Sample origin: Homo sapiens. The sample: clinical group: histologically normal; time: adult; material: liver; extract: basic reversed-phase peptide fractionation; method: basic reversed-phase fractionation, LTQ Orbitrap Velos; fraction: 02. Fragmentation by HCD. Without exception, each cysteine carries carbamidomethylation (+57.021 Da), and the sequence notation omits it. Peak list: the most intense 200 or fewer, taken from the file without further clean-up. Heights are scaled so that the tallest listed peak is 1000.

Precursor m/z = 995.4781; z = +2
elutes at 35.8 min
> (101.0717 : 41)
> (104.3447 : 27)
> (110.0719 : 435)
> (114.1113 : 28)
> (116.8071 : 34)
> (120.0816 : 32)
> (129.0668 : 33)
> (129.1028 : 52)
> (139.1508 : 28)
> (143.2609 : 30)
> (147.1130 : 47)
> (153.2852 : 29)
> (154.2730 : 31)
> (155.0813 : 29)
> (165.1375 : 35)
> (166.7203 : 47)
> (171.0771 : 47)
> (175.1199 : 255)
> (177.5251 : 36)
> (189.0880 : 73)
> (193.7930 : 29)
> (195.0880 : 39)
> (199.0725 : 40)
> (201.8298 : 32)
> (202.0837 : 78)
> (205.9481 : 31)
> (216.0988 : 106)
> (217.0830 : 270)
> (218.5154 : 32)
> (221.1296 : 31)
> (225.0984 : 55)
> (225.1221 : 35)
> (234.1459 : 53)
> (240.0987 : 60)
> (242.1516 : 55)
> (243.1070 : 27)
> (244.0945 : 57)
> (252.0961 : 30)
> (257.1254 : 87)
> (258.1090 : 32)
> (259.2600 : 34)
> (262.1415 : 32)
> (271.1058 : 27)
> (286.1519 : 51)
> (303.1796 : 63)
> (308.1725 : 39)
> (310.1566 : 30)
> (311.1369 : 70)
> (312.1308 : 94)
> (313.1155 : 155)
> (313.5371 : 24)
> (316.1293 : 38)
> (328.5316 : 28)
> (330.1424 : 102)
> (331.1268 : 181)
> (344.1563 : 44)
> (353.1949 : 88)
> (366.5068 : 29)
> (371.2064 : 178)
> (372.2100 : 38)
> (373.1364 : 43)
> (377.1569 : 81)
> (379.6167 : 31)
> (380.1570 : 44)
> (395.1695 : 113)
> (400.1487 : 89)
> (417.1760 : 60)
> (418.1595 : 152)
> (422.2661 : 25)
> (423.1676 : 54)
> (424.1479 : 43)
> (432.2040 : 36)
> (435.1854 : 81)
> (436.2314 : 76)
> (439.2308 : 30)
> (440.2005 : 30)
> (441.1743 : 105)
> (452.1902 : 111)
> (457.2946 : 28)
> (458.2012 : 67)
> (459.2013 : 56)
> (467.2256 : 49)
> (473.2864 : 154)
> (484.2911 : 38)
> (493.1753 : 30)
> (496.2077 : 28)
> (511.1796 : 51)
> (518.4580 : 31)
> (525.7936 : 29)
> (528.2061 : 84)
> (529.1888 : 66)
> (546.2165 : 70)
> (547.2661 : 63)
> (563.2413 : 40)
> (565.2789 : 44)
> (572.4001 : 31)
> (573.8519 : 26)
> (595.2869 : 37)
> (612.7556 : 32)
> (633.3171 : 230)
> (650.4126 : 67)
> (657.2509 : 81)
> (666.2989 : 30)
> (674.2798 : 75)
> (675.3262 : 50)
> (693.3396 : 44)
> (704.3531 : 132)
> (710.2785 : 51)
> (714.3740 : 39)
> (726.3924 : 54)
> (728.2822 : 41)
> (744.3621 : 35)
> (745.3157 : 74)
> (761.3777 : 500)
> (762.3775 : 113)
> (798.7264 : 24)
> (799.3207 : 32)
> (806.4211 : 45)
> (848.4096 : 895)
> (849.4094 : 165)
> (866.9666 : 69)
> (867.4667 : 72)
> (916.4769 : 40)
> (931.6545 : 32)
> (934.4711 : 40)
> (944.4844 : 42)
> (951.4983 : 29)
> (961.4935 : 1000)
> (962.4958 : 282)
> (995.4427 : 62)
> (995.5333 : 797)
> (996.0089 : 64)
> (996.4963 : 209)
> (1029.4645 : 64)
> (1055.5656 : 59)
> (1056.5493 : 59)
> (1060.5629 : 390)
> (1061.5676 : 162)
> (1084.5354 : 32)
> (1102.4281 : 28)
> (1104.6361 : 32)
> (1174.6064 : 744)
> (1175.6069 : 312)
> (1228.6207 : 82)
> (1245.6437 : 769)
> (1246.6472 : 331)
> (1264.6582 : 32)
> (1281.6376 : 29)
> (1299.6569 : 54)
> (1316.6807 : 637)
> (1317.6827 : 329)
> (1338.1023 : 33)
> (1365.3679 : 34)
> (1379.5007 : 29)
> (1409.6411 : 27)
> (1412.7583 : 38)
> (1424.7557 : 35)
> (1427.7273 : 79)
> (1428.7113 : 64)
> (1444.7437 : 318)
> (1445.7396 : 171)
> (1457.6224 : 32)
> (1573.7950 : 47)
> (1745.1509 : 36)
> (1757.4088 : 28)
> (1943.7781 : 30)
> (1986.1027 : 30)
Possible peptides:
1. SENSQQAANVLSGACGLQR, probability 99%
Modifications: only the fixed ones
Backbone bonds with an ion: 16 of 18
Source protein: Acyl-coenzyme A synthetase ACSM2A, mitochondrial (ACSM2A, Q08AH3)
Protein positions: 87-105
Measured neutral mass: 1988.942 Da
Explained peaks: 175.1199 [y1] | 303.1796 [y2] | 473.2864 [y4] | 633.3171 [y5] | 704.3531 [y6] | 761.3777 [y7] | 848.4096 [y8] | 961.4935 [y9] | 1060.5629 [y10] | 1174.6064 [y11] | 1245.6437 [y12] | 1316.6807 [y13] | 1444.7437 [y14] | 217.0830 [b2] | 331.1268 [b3] | 418.1595 [b4] | 546.2165 [b5] | 674.2798 [b6] | 745.3157 [b7] | 1029.4645 [b10] | 286.1519 [y2-NH3] | 1228.6207 [y12-NH3] | 1299.6569 [y13-NH3] | 199.0725 [b2-H2O] | 313.1155 [b3-H2O] | 400.1487 [b4-H2O] | 528.2061 [b5-H2O] | 529.1888 [b5-NH3] | 657.2509 [b6-NH3] | 728.2822 [b7-NH3] | 799.3207 [b8-NH3] | 189.0880 [a2] | 129.0668 [GA internal] | 202.0837 [NS internal] | 216.0988 [SQ internal] | 242.1516 [LQ internal] | 244.0945 [EN internal] | 257.1254 [QQ internal] | 312.1308 [NSQ-H2O internal] | 330.1424 [NSQ internal] | 344.1563 [SQQ internal] | 458.2012 [NSQQ internal] | 459.2013 [CGLQ internal] | 101.0717 [immonium Q] | 762.3775 [y7+i] | 849.4094 [y8+i] | 962.4958 [y9+i] | 1061.5676 [y10+i] | 1175.6069 [y11+i] | 1246.6472 [y12+i] | 1317.6827 [y13+i] | 1445.7396 [y14+i]
Probably co-isolated: EQHGLQLQSEINQLHSK/2 at m/z 995.02, with 147.1130 [y1] | 234.1459 [y2] | 258.1090 [b2] | 371.2064 [y3] | 395.1695 [b3] | 452.1902 [b4] | 484.2911 [y4] | 565.2789 [b5] | 693.3396 [b6] | 726.3924 [y6] | 806.4211 [b7] | 1424.7557 [y12]